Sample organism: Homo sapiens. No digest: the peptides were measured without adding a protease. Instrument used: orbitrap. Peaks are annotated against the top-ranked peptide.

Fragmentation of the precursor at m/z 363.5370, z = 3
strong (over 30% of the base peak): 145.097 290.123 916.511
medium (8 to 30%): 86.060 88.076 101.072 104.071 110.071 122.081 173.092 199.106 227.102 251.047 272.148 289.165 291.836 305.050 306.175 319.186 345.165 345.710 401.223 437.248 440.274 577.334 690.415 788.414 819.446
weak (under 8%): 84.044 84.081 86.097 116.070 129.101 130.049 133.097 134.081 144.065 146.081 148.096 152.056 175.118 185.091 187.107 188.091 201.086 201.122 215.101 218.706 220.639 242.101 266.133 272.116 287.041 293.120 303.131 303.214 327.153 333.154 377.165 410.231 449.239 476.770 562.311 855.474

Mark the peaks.
303.21: y2 +RK | 440.27: y3 +H | 220.64: y3^2 | 577.33: y4 +H | 289.17: y4^2 | 690.42: y5 +I | 345.71: y5^2 | 819.45: y6 +E | 410.23: y6^2 | 916.51: y7 +P | 306.18: y7^3 | 173.09: b2 +TA | 129.10: y1-18 | 401.22: y6-18^2 | 145.10: a2 | 199.11: int(PE-28) | 227.10: int(PE) | 84.04: imm(E-18) | 84.08: imm(K-17) | 86.10: imm(L/I) | 110.07: imm(H)

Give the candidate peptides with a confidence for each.
TAPEIHHRK
Confidence: very high